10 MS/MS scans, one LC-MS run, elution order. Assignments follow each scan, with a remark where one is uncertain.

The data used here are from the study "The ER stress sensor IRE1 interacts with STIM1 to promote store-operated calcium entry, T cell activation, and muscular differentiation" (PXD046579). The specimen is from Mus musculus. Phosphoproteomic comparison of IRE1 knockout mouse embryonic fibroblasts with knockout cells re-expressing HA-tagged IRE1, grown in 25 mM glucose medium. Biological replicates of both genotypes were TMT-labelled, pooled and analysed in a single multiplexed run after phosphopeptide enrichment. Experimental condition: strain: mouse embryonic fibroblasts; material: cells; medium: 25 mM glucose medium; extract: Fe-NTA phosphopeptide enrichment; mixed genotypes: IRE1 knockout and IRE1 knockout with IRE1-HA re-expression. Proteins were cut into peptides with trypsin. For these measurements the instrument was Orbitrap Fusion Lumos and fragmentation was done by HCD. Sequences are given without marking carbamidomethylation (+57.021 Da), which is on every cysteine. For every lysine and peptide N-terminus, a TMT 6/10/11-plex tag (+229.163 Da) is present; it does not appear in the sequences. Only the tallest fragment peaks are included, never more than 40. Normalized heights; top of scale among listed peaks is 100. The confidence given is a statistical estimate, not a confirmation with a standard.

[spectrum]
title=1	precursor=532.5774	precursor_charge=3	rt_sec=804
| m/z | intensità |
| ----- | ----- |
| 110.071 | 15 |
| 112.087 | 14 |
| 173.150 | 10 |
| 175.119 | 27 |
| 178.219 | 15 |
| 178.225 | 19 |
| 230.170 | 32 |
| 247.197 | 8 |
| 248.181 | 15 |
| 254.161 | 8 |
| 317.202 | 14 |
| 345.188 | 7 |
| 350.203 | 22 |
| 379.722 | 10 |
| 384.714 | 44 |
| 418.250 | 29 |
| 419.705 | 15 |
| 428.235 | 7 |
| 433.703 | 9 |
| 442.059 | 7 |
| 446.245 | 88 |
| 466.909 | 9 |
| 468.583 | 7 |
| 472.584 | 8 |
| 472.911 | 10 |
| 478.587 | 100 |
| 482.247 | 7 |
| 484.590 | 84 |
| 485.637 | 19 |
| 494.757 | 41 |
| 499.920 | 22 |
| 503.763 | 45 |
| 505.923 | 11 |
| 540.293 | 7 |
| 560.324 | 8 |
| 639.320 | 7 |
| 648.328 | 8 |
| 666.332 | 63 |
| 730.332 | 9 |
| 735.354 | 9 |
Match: SEPRS(+79.97)PSHSM(+15.99)R
Posterior probability: 99%
Other candidates: -
Elemental formula: C58[13C]4H104N20[15N]O24PS; Share of listed intensity explained: 46%; Bonds covered: 5 of 10; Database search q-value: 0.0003; Taxon: Mus musculus; Residues whose order the peaks leave open: P3-R4, P6-M10
Explained peaks:
y1 175.119
y6 730.332
b1 317.202
b2 446.245
b4^2 350.203
b5^2 433.703
y3-CH4SO 345.188
y4-CH4SO 482.247
y6-CH4SO 666.332
b2-H2O 428.235
b5-H3PO4^2 384.714
a2 418.250
precursor-H3PO4^3 499.920
immonium H 110.071
immonium R-NH3 112.087
tag ion 230.170

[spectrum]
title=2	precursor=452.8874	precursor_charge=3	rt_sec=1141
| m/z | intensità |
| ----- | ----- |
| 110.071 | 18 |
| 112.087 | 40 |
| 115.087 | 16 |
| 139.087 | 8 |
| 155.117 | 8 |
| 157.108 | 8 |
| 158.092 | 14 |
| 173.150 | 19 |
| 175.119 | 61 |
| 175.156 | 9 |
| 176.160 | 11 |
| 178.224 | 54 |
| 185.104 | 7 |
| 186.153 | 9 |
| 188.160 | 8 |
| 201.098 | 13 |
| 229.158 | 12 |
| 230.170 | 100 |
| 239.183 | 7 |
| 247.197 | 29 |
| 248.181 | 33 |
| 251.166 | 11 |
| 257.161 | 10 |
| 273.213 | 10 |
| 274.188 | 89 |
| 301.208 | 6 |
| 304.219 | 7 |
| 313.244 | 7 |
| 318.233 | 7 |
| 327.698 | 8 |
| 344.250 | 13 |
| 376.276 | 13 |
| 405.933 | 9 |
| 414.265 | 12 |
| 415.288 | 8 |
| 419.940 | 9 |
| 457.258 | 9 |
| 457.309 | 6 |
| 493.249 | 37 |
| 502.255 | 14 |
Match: ARQS(+79.97)SEDVR
Posterior probability: 75%
Other candidates: ARQSS(+79.97)EDVR, probability 25%
The site of the modification is ambiguous.
Taxon: Mus musculus
Explained peaks (best match):
y1 175.119
y2 274.188
b1 301.208
b2 457.309
b2^2 229.158
y1-H2O 157.108
y1-NH3 158.092
y2-NH3 257.161
b4-H3PO4^2 327.698
b7-H3PO4^2 493.249
a1 273.213
immonium R-NH3 112.087
tag ion 230.170

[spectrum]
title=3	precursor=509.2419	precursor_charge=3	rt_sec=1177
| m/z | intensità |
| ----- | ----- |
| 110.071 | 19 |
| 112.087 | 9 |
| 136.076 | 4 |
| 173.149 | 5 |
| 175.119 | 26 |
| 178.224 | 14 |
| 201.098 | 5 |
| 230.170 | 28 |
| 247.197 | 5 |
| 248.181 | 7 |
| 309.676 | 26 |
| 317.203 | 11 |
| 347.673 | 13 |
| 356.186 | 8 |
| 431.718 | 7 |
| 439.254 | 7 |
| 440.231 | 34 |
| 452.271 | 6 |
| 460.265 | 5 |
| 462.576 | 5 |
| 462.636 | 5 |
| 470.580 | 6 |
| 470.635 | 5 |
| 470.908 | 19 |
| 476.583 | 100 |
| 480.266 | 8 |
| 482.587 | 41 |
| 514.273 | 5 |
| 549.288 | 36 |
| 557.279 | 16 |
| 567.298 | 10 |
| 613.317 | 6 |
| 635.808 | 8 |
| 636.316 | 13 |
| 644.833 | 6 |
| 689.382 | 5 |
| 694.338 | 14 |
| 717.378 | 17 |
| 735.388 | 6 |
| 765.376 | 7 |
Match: SYS(+79.97)PAHNRER
Posterior probability: 99%
Other candidates: -
Elemental formula: C58[13C]4H98N20[15N]O22P; Share of listed intensity explained: 64%; Bonds covered: 6 of 9; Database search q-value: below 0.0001; Taxon: Mus musculus; Residues whose order the peaks leave open: P4-A5, H6-N7, R8-E9
Explained peaks:
y1 175.119
y3 460.265
y5^2 356.186
y7^2 440.231
b1 317.203
b2 480.266
y4-NH3 557.279
y5-NH3 694.338
y5-NH3^2 347.673
y6-NH3 765.376
y7-NH3^2 431.718
b3-H3PO4 549.288
b5-H3PO4 717.378
a2 452.271
precursor-H3PO4^3 476.583
immonium H 110.071
immonium R-NH3 112.087
immonium Y 136.076
tag ion 230.170

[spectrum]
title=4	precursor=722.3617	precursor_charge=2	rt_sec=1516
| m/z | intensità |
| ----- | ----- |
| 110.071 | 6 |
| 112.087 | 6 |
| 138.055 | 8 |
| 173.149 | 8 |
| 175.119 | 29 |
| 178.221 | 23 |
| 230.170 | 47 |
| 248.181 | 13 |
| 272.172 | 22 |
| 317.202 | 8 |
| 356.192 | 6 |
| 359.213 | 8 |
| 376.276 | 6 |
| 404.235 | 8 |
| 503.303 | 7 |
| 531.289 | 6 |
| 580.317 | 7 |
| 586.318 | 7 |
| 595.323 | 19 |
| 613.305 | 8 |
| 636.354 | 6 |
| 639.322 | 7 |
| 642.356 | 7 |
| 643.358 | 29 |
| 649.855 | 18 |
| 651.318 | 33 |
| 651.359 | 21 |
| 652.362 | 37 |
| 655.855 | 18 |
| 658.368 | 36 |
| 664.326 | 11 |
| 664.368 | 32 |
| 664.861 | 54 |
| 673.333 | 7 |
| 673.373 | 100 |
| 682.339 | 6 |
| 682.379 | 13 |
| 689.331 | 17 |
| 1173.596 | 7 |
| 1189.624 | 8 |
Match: SSVS(+79.97)SRGTPTR
Posterior probability: 55%
Other candidates: SSVSS(+79.97)RGTPTR, probability 40%
The site of the modification is ambiguous.
Taxon: Mus musculus
Explained peaks (best match):
y1 175.119
y5 531.289
b1 317.202
b2 404.235
b3 503.303
y3-NH3 356.192
b10-H3PO4^2 586.318
precursor-H3PO4^2 673.373
immonium R-NH3 112.087
tag ion 230.170

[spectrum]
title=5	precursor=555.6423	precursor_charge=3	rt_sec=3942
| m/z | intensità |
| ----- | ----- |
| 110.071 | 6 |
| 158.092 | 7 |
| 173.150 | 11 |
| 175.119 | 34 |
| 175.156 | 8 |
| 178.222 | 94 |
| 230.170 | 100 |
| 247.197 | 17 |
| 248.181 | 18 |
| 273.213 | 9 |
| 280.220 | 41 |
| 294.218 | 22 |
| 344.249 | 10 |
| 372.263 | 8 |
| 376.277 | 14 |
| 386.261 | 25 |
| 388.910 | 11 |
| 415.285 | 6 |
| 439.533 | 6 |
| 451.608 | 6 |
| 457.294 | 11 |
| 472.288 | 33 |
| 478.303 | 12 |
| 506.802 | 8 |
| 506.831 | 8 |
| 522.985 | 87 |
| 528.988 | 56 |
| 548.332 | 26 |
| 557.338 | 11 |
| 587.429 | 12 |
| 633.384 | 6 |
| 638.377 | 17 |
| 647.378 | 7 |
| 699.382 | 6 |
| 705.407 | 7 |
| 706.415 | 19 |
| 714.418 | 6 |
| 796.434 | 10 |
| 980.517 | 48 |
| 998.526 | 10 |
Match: KPSPSAS(+79.97)PTVR
Posterior probability: 98%
Other candidates: -
Elemental formula: C64[13C]8H124N17[15N]2O23P; Share of listed intensity explained: 50%; Bonds covered: 5 of 10; Taxon: Mus musculus; Residues whose order the peaks leave open: P2-S3, P4-S5, A6-S7, P8-V10
Explained peaks:
y1 175.119
y4 472.288
b1 587.429
b1^2 294.218
b3^2 386.261
b5^2 478.303
y1-NH3 158.092
y7-H3PO4 699.382
y8-H3PO4 796.434
y10-H3PO4 980.517
b7-H3PO4^2 548.332
b9-H3PO4^2 647.378
precursor-H3PO4^3 522.985
tag ion 230.170

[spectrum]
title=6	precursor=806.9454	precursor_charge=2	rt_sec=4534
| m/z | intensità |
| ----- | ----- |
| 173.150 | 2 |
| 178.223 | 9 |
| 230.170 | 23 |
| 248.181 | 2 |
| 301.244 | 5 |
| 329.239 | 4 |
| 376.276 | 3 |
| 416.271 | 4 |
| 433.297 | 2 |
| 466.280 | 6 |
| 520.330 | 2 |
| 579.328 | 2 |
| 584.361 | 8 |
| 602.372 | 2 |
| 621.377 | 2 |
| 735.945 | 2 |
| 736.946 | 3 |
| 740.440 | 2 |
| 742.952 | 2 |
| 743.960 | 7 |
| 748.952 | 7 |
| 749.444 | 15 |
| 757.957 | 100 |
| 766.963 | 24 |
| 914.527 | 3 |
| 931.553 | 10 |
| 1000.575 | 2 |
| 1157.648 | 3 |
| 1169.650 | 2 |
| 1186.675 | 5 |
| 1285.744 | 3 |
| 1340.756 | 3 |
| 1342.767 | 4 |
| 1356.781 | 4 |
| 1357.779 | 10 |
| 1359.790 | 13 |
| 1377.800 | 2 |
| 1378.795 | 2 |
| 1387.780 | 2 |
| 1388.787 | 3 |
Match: VSVS(+79.97)PGRTSGK
Posterior probability: 99%
Other candidates: -
Elemental formula: C60[13C]8H120N17[15N]2O23P; Share of listed intensity explained: 59%; Bonds covered: 7 of 10; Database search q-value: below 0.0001; Taxon: Mus musculus; Residues whose order the peaks leave open: V3-S4, P5-R7
Explained peaks:
y1 376.276
y2 433.297
y3 520.330
y4 621.377
y7 931.553
y7^2 466.280
b1 329.239
b2 416.271
y7-NH3 914.527
y8-H3PO4 1000.575
y10-H3PO4 1186.675
b4-H3PO4 584.361
a1 301.244
precursor-H3PO4^2 757.957
tag ion 230.170

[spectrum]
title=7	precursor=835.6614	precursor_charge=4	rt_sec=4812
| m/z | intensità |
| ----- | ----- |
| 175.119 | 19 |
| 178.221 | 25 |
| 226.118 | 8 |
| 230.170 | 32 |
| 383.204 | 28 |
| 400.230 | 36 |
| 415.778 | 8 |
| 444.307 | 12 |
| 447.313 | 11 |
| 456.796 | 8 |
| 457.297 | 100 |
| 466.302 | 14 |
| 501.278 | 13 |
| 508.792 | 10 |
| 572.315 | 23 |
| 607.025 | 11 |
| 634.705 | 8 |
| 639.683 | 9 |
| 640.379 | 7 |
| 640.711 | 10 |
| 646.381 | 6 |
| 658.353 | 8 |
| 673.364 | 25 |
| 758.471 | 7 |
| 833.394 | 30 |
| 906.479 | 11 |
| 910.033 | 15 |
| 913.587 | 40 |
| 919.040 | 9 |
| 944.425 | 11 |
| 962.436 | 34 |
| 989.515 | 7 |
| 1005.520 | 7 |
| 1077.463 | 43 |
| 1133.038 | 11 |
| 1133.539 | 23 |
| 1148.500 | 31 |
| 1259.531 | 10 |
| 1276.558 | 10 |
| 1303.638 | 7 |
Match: VKSGT(+79.97)PPRPGSVTNM(+15.99)QADECTATPQR
Posterior probability: 65%
Other candidates: VKSGTPPRPGS(+79.97)VTNM(+15.99)QADECTATPQR, probability 20%; VKSGTPPRPGSVT(+79.97)NM(+15.99)QADECTATPQR, probability 10%
The site of the modification is ambiguous.
Taxon: Mus musculus
Explained peaks (best match):
y1 175.119
y3 400.230
y4 501.278
y5 572.315
y6 673.364
y7 833.394
y8 962.436
y9 1077.463
y10 1148.500
y11 1276.558
b4^2 415.778
b14^3 639.683
y3-NH3 383.204
y8-H2O 944.425
y11-NH3 1259.531
b5-H3PO4 913.587
b5-H3PO4^2 457.297
b14-H3PO4^2 910.033
internal PQ 226.118
tag ion 230.170

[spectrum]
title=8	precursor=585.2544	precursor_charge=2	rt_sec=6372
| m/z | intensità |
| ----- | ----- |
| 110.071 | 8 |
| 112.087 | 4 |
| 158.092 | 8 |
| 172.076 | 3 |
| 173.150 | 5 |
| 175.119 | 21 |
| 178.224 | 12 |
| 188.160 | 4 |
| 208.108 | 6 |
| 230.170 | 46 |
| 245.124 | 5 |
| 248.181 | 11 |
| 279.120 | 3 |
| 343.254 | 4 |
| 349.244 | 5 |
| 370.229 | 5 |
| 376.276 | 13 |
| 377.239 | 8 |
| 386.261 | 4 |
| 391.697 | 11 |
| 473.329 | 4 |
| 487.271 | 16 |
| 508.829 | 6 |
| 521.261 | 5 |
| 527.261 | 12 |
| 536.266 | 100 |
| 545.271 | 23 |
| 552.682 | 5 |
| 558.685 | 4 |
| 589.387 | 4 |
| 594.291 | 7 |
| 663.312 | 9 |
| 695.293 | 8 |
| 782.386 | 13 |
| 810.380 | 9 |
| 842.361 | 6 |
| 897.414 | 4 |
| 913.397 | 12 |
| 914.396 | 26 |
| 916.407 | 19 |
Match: FCGS(+79.97)FSR
Posterior probability: 95%
Other candidates: -
Elemental formula: C45[13C]4H74N12[15N]O16PS; Share of listed intensity explained: 49%; Bonds covered: 3 of 6; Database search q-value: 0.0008; Taxon: Mus musculus; Residues whose order the peaks leave open: C2-G3, S4-S6
Explained peaks:
y1 175.119
b1 377.239
b3 594.291
y1-NH3 158.092
y2-NH3 245.124
y6-H3PO4 695.293
b4-H3PO4 663.312
b5-H3PO4 810.380
b6-H3PO4 897.414
a1 349.244
precursor-H3PO4^2 536.266
immonium R-NH3 112.087
tag ion 230.170

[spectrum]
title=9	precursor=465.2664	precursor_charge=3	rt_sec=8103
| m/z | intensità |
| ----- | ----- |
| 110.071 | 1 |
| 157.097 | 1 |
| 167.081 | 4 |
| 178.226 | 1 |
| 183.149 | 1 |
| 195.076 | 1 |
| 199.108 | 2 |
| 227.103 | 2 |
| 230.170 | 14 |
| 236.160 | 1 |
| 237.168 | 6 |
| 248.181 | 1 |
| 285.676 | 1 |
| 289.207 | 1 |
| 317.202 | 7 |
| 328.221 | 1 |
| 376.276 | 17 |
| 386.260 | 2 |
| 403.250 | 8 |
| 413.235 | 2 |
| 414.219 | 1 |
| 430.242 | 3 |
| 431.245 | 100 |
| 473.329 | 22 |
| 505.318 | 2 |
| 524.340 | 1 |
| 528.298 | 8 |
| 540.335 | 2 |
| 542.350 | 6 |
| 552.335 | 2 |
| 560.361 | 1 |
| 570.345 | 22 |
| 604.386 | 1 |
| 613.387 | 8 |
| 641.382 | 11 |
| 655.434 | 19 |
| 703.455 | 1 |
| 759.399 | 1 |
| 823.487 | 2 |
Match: SNPLLS(+79.97)PK
Posterior probability: 99%
Other candidates: -
Elemental formula: C54[13C]8H107N12[15N]2O19P; Share of listed intensity explained: 81%; Bonds covered: 6 of 7; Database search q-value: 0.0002; Taxon: Mus musculus; Residues whose order the peaks leave open: L5-S6
Explained peaks:
y1 376.276
y2 473.329
y2^2 237.168
b1 317.202
b2 431.245
b3 528.298
b4 641.382
y3-H3PO4 542.350
y4-H3PO4 655.434
y4-H3PO4^2 328.221
b2-H2O 413.235
b2-NH3 414.219
b6-H3PO4 823.487
a1 289.207
a2 403.250
a4 613.387
tag ion 230.170

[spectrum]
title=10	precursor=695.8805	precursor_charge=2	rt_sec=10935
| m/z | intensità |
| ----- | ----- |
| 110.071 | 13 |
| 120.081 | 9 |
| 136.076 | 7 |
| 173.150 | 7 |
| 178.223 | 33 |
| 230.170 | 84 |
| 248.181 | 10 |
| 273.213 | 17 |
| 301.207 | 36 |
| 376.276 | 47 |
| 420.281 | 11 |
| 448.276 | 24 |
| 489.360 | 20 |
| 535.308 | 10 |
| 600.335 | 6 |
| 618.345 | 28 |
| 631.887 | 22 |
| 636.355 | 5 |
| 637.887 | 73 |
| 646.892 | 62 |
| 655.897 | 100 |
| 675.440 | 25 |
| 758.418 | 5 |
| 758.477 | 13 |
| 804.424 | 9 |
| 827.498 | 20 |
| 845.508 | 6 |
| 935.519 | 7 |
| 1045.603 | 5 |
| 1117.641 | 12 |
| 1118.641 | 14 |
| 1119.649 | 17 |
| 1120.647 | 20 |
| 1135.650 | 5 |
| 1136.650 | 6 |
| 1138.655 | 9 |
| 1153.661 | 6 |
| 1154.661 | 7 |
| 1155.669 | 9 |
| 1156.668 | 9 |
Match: AFST(+79.97)WLK
Posterior probability: 99%
Other candidates: -
Elemental formula: C58[13C]8H102N11[15N]2O17P; Share of listed intensity explained: 48%; Bonds covered: 6 of 6; Taxon: Mus musculus; Residues whose order the peaks leave open: none
Explained peaks:
y1 376.276
y2 489.360
y3 675.440
b1 301.207
b2 448.276
b3 535.308
y4-H3PO4 758.477
y5-H3PO4 845.508
b4-H3PO4 618.345
b5-H3PO4 804.424
a1 273.213
a2 420.281
precursor-H3PO4^2 646.892
immonium F 120.081
tag ion 230.170